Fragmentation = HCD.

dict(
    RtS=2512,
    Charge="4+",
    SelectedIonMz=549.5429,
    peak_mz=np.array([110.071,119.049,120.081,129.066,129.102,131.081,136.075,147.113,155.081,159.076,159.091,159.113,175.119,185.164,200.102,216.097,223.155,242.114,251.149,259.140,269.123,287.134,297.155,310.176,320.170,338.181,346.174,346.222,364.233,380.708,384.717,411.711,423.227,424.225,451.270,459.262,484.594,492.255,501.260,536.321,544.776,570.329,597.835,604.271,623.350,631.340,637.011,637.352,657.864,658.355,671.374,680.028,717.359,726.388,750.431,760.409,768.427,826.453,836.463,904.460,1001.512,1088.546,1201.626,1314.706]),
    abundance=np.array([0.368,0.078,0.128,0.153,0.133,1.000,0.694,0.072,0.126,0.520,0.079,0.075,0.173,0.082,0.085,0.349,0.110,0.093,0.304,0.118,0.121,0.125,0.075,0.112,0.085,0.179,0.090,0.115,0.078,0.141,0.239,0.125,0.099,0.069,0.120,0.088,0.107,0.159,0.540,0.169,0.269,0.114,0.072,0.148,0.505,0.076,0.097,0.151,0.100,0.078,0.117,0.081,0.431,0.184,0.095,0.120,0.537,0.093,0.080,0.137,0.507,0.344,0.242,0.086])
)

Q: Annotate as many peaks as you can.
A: 175.119 y1; 536.321 y4; 623.350 y5; 760.409 y6; 380.708 y6^2; 424.225 y7^2; 904.460 y8; 1001.512 y9; 501.260 y9^2; 1088.546 y10; 544.776 y10^2; 1201.626 y11; 1314.706 y12; 657.864 y12^2; 726.388 y13^2; 484.594 y13^3; 826.453 y15^2; 637.011 y18^3; 159.076 b2; 216.097 b3; 287.134 b4; 259.140 y2-NH3; 492.255 y9-H2O^2; 269.123 b4-H2O; 637.352 b14-H2O^2; 131.081 a2; 129.066 internal-AG; 155.081 internal-PG; 200.102 internal-AGA; 223.155 internal-LH-CO; 242.114 internal-SPG; 251.149 internal-LH; 320.170 internal-SLH-H2O; 338.181 internal-SLH; 364.233 internal-LHL; 110.071 imm(H); 120.081 imm(F)

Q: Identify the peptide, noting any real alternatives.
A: SAGAASVSLHLLSPGSHSLFTR 99%